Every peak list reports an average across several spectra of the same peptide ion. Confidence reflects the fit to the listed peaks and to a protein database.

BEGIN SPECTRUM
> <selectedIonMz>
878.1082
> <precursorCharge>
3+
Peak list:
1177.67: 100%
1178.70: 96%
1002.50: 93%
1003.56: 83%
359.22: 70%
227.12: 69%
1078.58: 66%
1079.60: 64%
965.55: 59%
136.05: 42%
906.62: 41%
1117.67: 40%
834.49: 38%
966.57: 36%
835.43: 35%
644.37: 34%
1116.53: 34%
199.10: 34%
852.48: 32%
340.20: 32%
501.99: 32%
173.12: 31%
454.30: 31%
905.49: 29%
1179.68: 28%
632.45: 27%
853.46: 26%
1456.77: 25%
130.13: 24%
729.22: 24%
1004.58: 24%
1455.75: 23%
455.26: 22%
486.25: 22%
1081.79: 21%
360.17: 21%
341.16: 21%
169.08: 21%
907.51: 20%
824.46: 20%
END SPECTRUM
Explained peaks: 1177.67: b11; 1002.50: y10; 359.22: y3; 1078.58: b10; 965.55: b9; 834.49: y8 or y16 2+; 966.57: b9 iso1; 1116.53: y11; 852.48: b8; 501.99: y10 2+; 173.12: b2; 905.49: y9; 632.45: y6; 1456.77: y14 iso1; 130.13: y1-NH3; 1455.75: y14; 360.17: y3 iso1; 824.46: a8
Candidate sequences: {"TAVNVDDHIIVPELNPATTSADPDK": "confident, 99%"}
PTMs: none | Calculated mass: 2631.3028 Da

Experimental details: The sample is from Zea mays. How were the ions fragmented? By HCD. Fragment masses are of low resolution, good to about 0.5 m/z.